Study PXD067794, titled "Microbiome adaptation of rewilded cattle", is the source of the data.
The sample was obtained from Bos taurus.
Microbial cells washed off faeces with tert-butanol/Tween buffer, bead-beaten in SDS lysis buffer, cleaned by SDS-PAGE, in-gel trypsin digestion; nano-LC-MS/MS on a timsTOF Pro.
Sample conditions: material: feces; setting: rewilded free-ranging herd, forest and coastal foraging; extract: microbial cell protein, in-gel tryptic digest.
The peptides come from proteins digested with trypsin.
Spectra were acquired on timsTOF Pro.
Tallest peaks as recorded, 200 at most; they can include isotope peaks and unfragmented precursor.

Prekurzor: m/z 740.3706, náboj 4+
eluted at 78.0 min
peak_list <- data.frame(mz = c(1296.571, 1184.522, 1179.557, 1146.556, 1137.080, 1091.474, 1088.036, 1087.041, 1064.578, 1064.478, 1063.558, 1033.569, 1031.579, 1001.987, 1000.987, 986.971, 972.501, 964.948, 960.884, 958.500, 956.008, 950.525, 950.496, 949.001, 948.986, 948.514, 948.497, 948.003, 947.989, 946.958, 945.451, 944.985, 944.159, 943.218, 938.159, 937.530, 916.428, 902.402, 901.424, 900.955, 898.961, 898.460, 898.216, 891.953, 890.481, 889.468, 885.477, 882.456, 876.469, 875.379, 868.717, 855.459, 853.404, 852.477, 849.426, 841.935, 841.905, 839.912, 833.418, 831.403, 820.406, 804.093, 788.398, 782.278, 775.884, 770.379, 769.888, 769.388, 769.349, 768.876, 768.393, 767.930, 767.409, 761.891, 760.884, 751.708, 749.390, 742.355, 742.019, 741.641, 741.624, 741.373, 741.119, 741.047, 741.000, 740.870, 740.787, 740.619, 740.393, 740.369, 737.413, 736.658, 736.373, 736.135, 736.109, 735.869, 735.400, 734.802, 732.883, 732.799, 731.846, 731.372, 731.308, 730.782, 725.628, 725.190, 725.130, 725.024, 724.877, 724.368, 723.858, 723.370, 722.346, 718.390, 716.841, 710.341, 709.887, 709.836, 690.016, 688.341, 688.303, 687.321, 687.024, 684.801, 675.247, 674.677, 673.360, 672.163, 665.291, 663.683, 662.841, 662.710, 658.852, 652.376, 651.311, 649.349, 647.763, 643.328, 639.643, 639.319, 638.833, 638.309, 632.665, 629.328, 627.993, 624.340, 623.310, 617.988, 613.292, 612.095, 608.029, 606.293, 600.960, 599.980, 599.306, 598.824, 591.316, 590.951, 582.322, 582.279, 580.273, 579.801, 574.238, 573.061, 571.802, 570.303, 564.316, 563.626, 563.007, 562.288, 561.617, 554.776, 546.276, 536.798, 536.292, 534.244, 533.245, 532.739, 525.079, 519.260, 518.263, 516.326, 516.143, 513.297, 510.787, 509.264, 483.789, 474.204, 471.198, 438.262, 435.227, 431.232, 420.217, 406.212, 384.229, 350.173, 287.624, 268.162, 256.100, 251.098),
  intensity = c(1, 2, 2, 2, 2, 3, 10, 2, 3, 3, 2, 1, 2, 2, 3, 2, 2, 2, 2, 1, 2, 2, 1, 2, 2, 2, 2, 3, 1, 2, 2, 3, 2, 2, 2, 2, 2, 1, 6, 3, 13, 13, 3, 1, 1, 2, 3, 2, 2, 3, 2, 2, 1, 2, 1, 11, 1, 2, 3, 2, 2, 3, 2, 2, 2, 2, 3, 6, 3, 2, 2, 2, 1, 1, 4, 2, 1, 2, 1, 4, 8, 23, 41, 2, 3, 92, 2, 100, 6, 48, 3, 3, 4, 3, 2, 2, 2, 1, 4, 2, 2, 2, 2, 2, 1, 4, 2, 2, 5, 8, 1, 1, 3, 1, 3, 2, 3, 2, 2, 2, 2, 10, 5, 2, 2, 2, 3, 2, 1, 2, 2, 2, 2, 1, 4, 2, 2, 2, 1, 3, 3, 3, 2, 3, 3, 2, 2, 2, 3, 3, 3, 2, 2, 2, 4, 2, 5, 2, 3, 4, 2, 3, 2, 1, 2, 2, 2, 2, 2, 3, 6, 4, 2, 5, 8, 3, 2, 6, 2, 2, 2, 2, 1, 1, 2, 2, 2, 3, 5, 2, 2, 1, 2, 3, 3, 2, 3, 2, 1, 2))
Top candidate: RPWFAGDKLSYVDFLVYDVLDM(ox)HR
Match confidence: 90%
Other possibilities: none found
Elemental formula: C138H200N34O37S | Calculated monoisotopic mass: 2957.4534 Da | Error: -0.0 ppm | Explained intensity: 51% | Cleavages seen: 11 of 23 | Protein's organism: Bos taurus | Order not shown by the fragments: R1-K8, Y11-D13, D21-R24
Explained peaks: 287.624 [y4 2+]; 350.173 [int(SYV)]; 532.739 [y8 2+]; 533.245 [y8 2+ 13C]; 536.292 [b9 2+]; 536.798 [b9 2+ 13C]; 561.617 [b14 3+]; 574.238 [y4]; 579.801 [b10 2+]; 582.279 [y9 2+]; 599.306 [b15 3+]; 600.960 [y14 3+]; 638.833 [y10 2+]; 687.321 [y5]; 724.368 [p-CH4SO 4+]; 725.024 [b18 3+]; 735.869 [p-H2O 4+]; 736.109 [p-NH3 4+]; 740.369 [p 4+]; 740.619 [p 4+ 13C]; 740.870 [p 4+ 13C2]; 741.119 [p 4+ 13C3]; 768.393 [b13 2+]; 833.418 [b14-NH3 2+]; 841.935 [b14 2+]; 889.468 [b15-H2O 2+]; 898.460 [b15 2+]; 898.961 [b15 2+ 13C]; 901.424 [y7]; 948.003 [b16 2+]; 948.497 [b16 2+ 13C]; 949.001 [b16 2+ 13C2]; 958.500 [b8]; 1000.987 [y16 2+]; 1064.478 [y8]; 1087.041 [b18 2+]